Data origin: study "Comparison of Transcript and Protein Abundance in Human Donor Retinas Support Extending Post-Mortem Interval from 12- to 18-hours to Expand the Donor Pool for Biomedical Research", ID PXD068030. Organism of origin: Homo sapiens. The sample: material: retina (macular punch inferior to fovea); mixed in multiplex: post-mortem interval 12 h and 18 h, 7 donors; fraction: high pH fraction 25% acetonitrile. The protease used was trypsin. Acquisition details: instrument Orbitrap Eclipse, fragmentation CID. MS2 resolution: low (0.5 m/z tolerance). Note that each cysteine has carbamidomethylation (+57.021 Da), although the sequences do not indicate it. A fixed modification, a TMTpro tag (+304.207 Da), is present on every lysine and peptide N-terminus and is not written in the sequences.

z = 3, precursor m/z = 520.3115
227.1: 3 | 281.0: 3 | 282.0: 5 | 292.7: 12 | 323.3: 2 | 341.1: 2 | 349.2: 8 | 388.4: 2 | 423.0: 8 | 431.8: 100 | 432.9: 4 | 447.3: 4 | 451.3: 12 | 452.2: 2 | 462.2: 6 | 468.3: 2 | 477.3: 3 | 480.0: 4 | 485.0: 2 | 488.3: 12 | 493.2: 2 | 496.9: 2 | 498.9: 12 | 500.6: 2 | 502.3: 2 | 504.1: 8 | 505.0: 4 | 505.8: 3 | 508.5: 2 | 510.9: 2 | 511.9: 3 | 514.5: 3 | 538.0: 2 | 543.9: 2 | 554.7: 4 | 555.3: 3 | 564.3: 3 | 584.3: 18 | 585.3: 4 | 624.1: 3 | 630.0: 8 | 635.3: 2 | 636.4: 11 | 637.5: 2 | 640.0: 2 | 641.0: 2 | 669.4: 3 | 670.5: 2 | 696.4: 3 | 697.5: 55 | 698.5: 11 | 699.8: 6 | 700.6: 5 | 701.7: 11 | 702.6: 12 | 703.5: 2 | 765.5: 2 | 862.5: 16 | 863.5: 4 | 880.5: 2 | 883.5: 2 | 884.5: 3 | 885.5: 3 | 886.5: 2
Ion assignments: 292.7 (b3++) | 349.2 (b4++) | 431.8 (y5++) | 447.3 (b2) | 451.3 (y1) | 452.2 (y1 13C) | 488.3 (y6++) | 584.3 (b3) | 585.3 (b3 13C) | 636.4 (y3) | 637.5 (y3 13C) | 697.5 (b4) | 698.5 (b4 13C) | 765.5 (y4) | 862.5 (y5) | 863.5 (y5 13C)
Peptide call: AAHIPENAK [secure]
Mods: only the fixed ones
Chemical formula: C57[13C]14H117N15[15N]4O19
Calculated monoisotopic mass: 1557.9124 Da
Share of listed intensity explained: 60%
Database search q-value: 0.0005
Source protein: Retinol-binding protein 3 (RBP3, P10745)
Position in protein: 1000-1008
Taxon: Homo sapiens
Observed mass: 1557.913 Da